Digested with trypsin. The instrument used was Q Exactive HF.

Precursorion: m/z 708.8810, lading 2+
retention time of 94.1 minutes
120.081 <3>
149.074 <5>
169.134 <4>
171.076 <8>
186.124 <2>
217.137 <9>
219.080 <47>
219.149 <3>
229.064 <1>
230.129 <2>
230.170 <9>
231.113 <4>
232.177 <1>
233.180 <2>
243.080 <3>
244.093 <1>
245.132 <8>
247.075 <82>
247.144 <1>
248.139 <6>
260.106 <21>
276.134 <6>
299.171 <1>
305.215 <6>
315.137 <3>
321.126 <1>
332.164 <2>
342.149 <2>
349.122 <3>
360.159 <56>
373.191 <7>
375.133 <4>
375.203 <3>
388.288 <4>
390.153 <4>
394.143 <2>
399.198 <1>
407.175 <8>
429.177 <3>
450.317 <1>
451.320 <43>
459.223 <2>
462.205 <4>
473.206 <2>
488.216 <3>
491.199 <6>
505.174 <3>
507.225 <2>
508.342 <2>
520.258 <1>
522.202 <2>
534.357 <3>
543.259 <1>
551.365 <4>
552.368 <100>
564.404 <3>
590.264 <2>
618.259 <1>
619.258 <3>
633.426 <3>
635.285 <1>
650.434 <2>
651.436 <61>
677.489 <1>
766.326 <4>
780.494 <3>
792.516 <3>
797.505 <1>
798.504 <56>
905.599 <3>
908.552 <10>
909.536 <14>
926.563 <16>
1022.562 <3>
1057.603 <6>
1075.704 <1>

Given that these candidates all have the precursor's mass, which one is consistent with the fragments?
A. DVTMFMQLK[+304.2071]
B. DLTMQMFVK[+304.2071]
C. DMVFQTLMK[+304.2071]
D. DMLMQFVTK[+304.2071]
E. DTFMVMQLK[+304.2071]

D - DMLMQFVTK[+304.2071]. In terms of matched b and y ions, the counts are 2 for A, 1 for B, 2 for C, 11 for D and 2 for E.

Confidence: 99%
Labelled peaks: 451.320 [y1+ +K[+304.2071]], 552.368 [y2+ +T], 651.436 [y3+ +V], 798.504 [y4+ +F], 926.563 [y5+ +Q], 1057.603 [y6+ +M], 247.075 [b2+ +DM], 360.159 [b3+ +L], 491.199 [b4+ +M], 619.258 [b5+ +Q], 766.326 [b6+ +F], 534.357 [y2-H2O+], 633.426 [y3-H2O+], 780.494 [y4-H2O+], 908.552 [y5-H2O+], 909.536 [y5-NH3+], 229.064 [b2-H2O+], 342.149 [b3-H2O+], 219.080 [a2+], 332.164 [a3+], 217.137 [ML-CO internal], 219.149 [FV-CO internal], 245.132 [ML internal], 247.144 [FV internal], 248.139 [QF-CO internal], 260.106 [MQ internal], 276.134 [QF internal], 373.191 [LMQ internal], 375.203 [QFV internal], 407.175 [MQF internal], 520.258 [LMQF internal], 120.081 [F immonium], 305.215 [intact tag]